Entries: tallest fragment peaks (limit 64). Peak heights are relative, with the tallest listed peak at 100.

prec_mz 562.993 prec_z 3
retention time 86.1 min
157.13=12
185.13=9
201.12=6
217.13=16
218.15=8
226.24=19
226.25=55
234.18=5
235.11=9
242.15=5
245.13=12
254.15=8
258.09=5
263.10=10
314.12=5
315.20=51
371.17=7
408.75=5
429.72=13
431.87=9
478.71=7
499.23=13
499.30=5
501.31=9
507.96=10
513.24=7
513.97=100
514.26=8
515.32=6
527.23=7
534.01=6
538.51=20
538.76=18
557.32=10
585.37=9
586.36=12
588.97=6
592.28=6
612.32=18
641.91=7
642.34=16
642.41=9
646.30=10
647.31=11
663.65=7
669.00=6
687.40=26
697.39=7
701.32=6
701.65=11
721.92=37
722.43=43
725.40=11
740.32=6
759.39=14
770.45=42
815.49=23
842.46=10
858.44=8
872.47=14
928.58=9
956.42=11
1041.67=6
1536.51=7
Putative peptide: FPC[Carbamidomethyl]IQIIKTATVPAK (prob. 99%)
Mods: carbamidomethylation on C3
Monoisotopic mass: 1685.9538 Da
Intensity explained: 56%
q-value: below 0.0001
Order taken from the database: T11-V12, A14-K15
Explained peaks:
513.97,y14^3
315.20,y3
722.43,y13^2 isotope
770.45,y14^2
721.92,y13^2
687.40,y7
815.49,y8
612.32,internal PC[Carbamidomethyl]IQI
217.13,a2
872.47,b7
759.39,b6
499.23,internal PC[Carbamidomethyl]IQ
245.13,b2
586.36,y6
646.30,b5
557.32,p-NH3^3
585.37,y11^2
928.58,y9
642.41,y12^2 isotope
218.15,y2
371.17,internal PC[Carbamidomethyl]I
641.91,y12^2
1041.67,y10
515.32,y5
201.12,y2-NH3

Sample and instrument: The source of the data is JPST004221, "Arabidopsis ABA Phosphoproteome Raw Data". The sample is from Arabidopsis thaliana. The sample: strain: Col-0; genotype: wild type; material: shoot; treatment: abscisic acid (ABA); dose: 50 µM; time: 90 min; extract: phosphopeptide enrichment (HAMMOC). The protease here was trypsin. How were the spectra acquired? On Q Exactive, using HCD.